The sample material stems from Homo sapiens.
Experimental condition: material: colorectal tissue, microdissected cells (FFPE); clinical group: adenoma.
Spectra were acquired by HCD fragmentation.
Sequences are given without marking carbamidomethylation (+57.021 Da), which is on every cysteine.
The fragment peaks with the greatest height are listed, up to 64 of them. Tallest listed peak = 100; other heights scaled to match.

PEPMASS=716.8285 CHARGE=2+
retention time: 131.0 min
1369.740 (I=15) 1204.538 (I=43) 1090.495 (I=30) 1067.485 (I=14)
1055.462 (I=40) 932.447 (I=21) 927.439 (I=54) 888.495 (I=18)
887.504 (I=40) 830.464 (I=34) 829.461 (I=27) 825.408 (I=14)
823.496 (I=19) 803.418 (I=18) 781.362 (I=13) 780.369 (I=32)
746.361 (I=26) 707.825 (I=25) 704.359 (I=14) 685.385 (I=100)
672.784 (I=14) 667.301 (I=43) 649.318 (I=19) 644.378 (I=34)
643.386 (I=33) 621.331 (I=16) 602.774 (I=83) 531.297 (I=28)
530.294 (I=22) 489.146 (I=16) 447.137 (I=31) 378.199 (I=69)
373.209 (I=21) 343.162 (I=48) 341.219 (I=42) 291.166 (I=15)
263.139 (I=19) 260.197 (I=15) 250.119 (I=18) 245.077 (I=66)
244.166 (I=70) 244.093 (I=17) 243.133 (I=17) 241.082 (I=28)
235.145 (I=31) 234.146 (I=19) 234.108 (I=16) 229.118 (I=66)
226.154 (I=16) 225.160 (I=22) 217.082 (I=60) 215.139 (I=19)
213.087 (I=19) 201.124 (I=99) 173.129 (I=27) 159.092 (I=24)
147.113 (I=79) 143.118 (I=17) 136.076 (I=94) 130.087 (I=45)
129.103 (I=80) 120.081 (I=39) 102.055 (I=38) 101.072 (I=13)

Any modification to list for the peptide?
Nope.

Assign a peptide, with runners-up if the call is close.
VENYFMRDSGSK [90%]

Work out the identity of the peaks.
102.06: imm(E), 120.08: imm(F), 129.10: y_1-H2O, 130.09: y_1-NH3, 136.08: imm(Y), 147.11: y_1, 201.12: a_2, 229.12: b_2, 234.15: y_2, 244.09: int. EN, 291.17: y_3, 343.16: b_3, 378.20: y_4, 602.77: y_10²⁺, 649.32: y_6, 667.30: y_11²⁺, 707.83: p-H2O²⁺, 780.37: y_7, 927.44: y_8, 1055.46: b_8, 1090.50: y_9, 1204.54: y_10

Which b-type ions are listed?
b2, b3 and b8.

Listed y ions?
y1, y2, y3, y4, y6, y7, y8, y9, y10 and y11.